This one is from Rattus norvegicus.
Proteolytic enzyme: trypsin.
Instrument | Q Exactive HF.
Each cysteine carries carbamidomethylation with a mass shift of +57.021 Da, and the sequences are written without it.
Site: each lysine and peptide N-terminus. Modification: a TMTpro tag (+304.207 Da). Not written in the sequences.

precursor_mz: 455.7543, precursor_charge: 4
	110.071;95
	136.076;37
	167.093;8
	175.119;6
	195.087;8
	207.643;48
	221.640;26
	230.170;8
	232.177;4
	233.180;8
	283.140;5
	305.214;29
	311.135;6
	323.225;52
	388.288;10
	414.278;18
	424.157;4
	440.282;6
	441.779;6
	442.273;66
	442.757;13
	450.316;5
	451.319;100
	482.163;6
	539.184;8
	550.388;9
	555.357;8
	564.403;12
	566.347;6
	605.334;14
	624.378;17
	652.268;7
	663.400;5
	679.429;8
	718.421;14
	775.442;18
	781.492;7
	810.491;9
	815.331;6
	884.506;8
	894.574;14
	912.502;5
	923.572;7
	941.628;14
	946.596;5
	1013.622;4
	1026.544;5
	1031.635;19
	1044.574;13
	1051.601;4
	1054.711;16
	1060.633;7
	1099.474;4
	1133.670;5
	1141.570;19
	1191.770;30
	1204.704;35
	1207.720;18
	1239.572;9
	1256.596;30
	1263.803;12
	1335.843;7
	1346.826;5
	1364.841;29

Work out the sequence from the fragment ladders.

In neutral form, the 4+ precursor at m/z 455.7543 has a mass of 1818.988 Da.

The y series is read from the C-terminus and starts from water plus a proton (19.018):
y1 451.319: +432.301 = K(+304.21)
y2 564.403: +113.084 = L/I
y3 679.429: +115.026 = D
Gap between the last y ion and the whole peptide (MH+): 1140.57 = a stretch that the mass alone does not identify

b ions: N-terminus first, starting mass one proton (1.007):
b1 442.273: +441.266 = H with the terminal +304.21
b2 605.334: +163.061 = Y
b3 718.421: +113.087 = L/I
b4 775.442: +57.021 = G
b5 912.502: +137.060 = H
b6 1026.544: +114.042 = N
b7 1141.570: +115.026 = D
b8 1256.596: +115.026 = D
From the last b ion to the whole peptide (MH+, less water): 545.39 = maybe K(+304.21) + L/I; order not shown

The matched sequence, HYLGHNDDIK, has a theoretical mass of 1818.987 Da. Caveat: nothing in these steps tells L from I.

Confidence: very strong, 99%
Annotation:
- 110.071: imm. H
- 136.076: imm. Y
- 167.093: internal GH-CO
- 195.087: internal GH
- 221.640: b1++
- 305.214: intact tag
- 414.278: a1
- 424.157: internal GHND
- 442.273: b1
- 451.319: y1
- 482.163: internal HNDD
- 564.403: y2
- 605.334: b2
- 679.429: y3
- 718.421: b3
- 775.442: b4
- 884.506: a5
- 912.502: b5
- 1026.544: b6
- 1141.570: b7
- 1239.572: b8-NH3
- 1256.596: b8